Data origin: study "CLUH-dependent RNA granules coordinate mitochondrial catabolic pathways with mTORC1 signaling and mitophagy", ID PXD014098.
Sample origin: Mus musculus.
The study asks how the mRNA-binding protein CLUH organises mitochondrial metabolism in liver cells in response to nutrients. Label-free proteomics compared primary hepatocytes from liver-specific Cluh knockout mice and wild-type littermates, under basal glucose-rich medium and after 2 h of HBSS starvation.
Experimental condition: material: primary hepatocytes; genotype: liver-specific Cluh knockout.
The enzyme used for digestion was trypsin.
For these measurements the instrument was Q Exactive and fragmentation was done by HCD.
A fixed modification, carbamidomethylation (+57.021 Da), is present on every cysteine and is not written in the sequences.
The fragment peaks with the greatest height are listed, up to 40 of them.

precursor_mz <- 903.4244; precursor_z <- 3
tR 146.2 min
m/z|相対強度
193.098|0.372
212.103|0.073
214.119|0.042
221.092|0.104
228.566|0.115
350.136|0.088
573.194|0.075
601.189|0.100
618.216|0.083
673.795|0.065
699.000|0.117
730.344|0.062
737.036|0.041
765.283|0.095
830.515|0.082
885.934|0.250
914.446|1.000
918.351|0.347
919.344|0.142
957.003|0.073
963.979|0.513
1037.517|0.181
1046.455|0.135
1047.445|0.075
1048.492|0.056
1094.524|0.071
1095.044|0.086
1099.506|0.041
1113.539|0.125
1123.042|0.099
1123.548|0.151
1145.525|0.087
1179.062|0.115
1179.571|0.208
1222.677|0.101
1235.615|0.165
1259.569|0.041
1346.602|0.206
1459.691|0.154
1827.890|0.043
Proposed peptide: GYENGNFVGPTIISNVKPSM[Dioxidation]TCYK (0.85); else anything else (0.15)
Modified residues: dioxidation on M20
Monoisotopic mass: 2707.2622 Da
Mass error: -4.0 ppm
Share of listed intensity explained: 70%
Organism: Mus musculus
Measured neutral mass: 2707.251 Da
Peaks accounted for:
193.098 → a2
214.119 → NV internal
221.092 → b2
350.136 → b3
618.216 → b6-NH3
673.795 → y11++
730.344 → y12++
765.283 → b7-NH3
885.934 → y15++
914.446 → y16++
918.351 → y7
963.979 → y17++
1037.517 → y18++
1046.455 → y8
1094.524 → y19++
1123.042 → y20++
1123.548 → y20++ isotope
1145.525 → y9
1259.569 → y10
1346.602 → y11
1459.691 → y12
1827.890 → y16